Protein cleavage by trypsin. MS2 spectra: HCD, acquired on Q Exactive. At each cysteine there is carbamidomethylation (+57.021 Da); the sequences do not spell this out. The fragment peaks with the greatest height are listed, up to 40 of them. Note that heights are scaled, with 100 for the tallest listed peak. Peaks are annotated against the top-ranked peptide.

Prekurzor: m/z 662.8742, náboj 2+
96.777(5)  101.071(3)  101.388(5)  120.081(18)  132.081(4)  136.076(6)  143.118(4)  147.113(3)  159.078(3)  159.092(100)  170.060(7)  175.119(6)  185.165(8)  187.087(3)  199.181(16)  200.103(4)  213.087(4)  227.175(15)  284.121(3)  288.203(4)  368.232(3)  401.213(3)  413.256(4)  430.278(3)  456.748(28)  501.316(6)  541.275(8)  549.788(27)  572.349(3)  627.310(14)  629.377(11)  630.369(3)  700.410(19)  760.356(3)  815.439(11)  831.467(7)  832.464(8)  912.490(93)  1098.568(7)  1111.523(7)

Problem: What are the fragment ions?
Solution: 175.119 y1, 430.278 y4, 501.316 y5, 572.349 y6, 629.377 y7, 700.410 y8, 815.439 y9, 912.490 y10, 456.748 y10^2, 1098.568 y11, 549.788 y11^2, 227.175 b2, 413.256 b3, 541.275 y11-NH3^2, 199.181 a2, 200.103 int. AGA, 213.087 int. PD, 159.092 immonium W

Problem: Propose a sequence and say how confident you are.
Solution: LLWPDAGAAALAR
How sure: very strong

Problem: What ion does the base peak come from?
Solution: What appears at m/z 159.092 is immonium W, namely the immonium ion of tryptophan.